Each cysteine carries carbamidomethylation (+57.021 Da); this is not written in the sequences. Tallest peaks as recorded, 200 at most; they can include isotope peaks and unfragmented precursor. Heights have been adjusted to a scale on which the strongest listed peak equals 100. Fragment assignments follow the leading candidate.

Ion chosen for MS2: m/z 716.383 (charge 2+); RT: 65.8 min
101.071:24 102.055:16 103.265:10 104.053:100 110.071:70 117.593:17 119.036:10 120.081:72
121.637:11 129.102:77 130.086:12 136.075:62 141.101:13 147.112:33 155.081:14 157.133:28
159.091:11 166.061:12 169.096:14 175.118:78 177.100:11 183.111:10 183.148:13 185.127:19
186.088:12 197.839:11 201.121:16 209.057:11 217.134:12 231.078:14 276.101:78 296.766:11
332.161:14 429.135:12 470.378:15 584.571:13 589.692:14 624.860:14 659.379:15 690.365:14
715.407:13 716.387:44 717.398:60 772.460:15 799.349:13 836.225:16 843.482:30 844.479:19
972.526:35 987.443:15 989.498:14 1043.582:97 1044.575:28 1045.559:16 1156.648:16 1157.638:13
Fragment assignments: [(175.12, "y1 +R"), (659.38, "y5"), (772.46, "y6 +L"), (972.53, "y8 +EA"), (1043.58, "y9 +A"), (1156.65, "y10 +L"), (276.10, "b3 +SGM"), (102.06, "imm. E"), (104.05, "imm. M")]
Possible identities:
#1 SGMLAEALNEIKR [90%]
Calculated mass: 1430.7551 Da
Bonds covered: 6 of 12
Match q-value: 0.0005
Order taken from the database: S1-M3, E6-A7, N9-K12

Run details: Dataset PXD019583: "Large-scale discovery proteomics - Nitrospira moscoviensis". The analysed material came from Nitrospira moscoviensis. The digestion used trypsin. Recorded on Q Exactive.